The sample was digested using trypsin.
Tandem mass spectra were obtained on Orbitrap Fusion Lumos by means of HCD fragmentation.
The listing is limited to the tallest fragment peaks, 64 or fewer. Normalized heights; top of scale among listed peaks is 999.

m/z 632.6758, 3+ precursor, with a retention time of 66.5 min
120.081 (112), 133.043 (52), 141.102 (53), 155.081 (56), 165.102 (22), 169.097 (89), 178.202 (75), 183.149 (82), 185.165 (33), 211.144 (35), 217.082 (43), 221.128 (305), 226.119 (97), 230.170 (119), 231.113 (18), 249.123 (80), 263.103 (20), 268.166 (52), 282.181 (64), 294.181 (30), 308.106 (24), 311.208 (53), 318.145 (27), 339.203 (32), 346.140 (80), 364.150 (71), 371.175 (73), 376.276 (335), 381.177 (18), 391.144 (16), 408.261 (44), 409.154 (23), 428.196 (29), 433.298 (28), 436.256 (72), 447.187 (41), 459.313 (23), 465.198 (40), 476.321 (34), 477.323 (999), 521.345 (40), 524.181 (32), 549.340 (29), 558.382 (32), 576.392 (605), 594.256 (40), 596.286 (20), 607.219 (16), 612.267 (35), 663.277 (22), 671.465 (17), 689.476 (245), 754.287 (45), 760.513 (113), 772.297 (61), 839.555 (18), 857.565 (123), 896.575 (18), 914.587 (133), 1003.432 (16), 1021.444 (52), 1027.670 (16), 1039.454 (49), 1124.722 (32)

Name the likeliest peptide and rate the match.
  TFDTFC[Carbamidomethyl]PLGPALVTK[TMT6plex] (secure)

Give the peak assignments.
F immonium 120.081, C(cam) immonium 133.043, int. PA-CO 141.102, int. GP 155.081, int. PA 169.097, int. PL-CO 183.149, int. PL 211.144, int. DT 217.082, a2 221.128, int. GPA 226.119, intact tag 230.170, b2-H2O 231.113, b2 249.123, int. FD 263.103, int. PLG 268.166, int. PAL 282.181, int. FC[Carbamidomethyl] 308.106, int. LGPA 339.203, b3-H2O 346.140, b3 364.150, int. C[Carbamidomethyl]PL 371.175, y1 376.276, int. TFC[Carbamidomethyl]-H2O 391.144, int. TFC[Carbamidomethyl] 409.154, int. C[Carbamidomethyl]PLG 428.196, int. PLGPA 436.256, b4-H2O 447.187, y2-H2O 459.313, b4 465.198, y2 477.323, int. DTFC[Carbamidomethyl] 524.181, int. PLGPAL 549.340, y3-H2O 558.382, y3 576.392, b5-H2O 594.256, b5 612.267, y4-H2O 671.465, y4 689.476, b6-H2O 754.287, y5 760.513, b6 772.297, y6-H2O 839.555, y6 857.565, y7-H2O 896.575, y7 914.587, b9-H2O 1021.444, y8 1027.670, b9 1039.454, y9 1124.722

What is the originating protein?
Oxaloacetate tautomerase Fahd2a, mitochondrial (Fahd2a, Q3TC72), residues 209 to 223.

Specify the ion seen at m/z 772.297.
m/z 772.297 represents b6, namely the first 6 residues (TFDTFC), charge 1+.

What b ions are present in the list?
b2, b3, b4, b5, b6 and b9.